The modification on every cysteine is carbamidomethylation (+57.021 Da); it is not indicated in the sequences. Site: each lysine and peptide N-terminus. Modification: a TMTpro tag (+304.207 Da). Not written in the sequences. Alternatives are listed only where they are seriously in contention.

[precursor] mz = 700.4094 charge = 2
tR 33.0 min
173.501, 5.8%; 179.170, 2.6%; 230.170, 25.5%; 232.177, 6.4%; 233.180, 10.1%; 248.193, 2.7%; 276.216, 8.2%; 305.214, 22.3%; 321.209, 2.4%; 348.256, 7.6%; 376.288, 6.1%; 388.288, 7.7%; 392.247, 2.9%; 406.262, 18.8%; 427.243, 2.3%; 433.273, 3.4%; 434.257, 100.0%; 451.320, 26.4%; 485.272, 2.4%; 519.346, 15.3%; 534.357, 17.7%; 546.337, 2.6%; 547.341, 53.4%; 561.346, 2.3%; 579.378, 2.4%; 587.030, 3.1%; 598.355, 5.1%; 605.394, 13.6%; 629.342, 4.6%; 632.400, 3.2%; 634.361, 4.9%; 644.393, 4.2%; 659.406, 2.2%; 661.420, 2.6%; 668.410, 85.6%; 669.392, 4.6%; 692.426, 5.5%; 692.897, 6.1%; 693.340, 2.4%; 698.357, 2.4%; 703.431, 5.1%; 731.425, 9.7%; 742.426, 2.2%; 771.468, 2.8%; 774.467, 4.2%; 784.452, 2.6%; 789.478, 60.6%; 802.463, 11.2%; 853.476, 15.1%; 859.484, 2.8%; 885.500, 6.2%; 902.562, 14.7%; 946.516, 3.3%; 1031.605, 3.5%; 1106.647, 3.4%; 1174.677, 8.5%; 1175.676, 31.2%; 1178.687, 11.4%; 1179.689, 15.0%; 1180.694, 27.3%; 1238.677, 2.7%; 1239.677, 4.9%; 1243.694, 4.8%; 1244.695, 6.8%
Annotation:
451.32: y1 +K
598.36: y2 +M[+15.9949]
669.39: y3 +A
853.48: y5 +PS
427.24: y5^2
434.26: b1 +E
547.34: b2 +L
644.39: b3 +P
731.43: b4 +S
802.46: b5 +A
534.36: y2-64
605.39: y3-64
692.43: y4-64
789.48: y5-64
902.56: y6-64
784.45: b5-18
885.50: b6-64
406.26: a1
519.35: a2
703.43: a4
774.47: a5
668.41: p-64^2
305.21: tag ion
Rank 1: ELPSAM[+15.9949]K (0.99)
PTMs: oxidation on M6; Mass error: +0.3 ppm; Precursor neutral mass: 1398.804 Da; Order not fixed by the main ion series: none

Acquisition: Biological source: Rattus norvegicus. Conditions of this sample: material: whole brain. The protease here was trypsin. Spectra were recorded on Orbitrap Fusion using HCD fragmentation.